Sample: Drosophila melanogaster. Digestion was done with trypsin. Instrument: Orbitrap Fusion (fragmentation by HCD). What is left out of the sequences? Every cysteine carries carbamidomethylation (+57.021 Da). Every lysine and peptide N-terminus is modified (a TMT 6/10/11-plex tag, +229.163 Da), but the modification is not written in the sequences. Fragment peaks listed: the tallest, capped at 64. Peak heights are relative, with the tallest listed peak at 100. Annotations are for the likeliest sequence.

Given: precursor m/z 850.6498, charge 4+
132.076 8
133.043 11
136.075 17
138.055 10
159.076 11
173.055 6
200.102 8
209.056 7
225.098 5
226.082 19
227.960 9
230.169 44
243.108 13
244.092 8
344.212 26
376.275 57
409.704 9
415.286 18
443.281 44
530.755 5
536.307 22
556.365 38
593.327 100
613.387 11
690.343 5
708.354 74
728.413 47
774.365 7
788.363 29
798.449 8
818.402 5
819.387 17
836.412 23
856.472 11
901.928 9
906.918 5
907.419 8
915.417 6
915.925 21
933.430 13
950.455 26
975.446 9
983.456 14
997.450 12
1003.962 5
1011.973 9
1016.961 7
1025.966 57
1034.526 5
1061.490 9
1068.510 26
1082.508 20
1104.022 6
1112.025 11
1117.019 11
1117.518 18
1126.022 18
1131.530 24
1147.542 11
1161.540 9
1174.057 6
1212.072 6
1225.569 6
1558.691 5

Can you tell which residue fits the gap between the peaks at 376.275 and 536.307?
The spacing of 160.032 matches cysteine (C) with carbamidomethylation, whose residue mass is 160.031.

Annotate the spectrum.
376.275 (y1 +K); 536.307 (y2 +C); 593.327 (y3 +G); 708.354 (y4 +D); 836.412 (y5 +Q); 950.455 (y6 +N); 344.212 (b1 +N); 443.281 (b2 +V); 556.365 (b3 +I); 613.387 (b4 +G); 728.413 (b5 +D); 856.472 (b6 +Q); 1131.530 (b8 +CD); 788.363 (b11++ +QCR); 915.925 (b14++ +PGT); 997.450 (b15++ +Y); 1025.966 (b16++ +G); 1082.508 (b17++ +L); 1126.022 (b18++ +S); 1161.540 (b19++ +A); 1225.569 (b20++ +Q); 690.343 (y4-H2O); 818.402 (y5-H2O); 819.387 (y5-NH3); 409.704 (y5-H2O++); 933.430 (y6-NH3); 1061.490 (y7-NH3); 530.755 (y7-H2O++); 1558.691 (b11-NH3); 906.918 (b14-H2O++); 907.419 (b14-NH3++); 1016.961 (b16-H2O++); 1117.019 (b18-H2O++); 1117.518 (b18-NH3++); 415.286 (a2); 159.076 (int GT); 173.055 (int GD); 200.102 (int AQ); 243.108 (int QN); 244.092 (int DQ); 133.043 (immonium C(cam)); 136.075 (immonium Y); 230.169 (whole tag)

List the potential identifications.
1. NVIGDQCDQCRPGTYGLSAQNQDGCK (secure, 99%)

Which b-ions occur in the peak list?
b1, b2, b3, b4, b5, b6, b8, b11, b14, b15, b16, b17, b18, b19 and b20.

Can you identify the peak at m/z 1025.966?
The ion b16++ accounts for m/z 1025.966: the first 16 residues (NVIGDQCDQCRPGTYG), charge 2+.

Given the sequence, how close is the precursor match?
Computed m/z 850.6525, giving -3.1 ppm error.

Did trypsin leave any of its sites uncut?
Missed cleavages: none.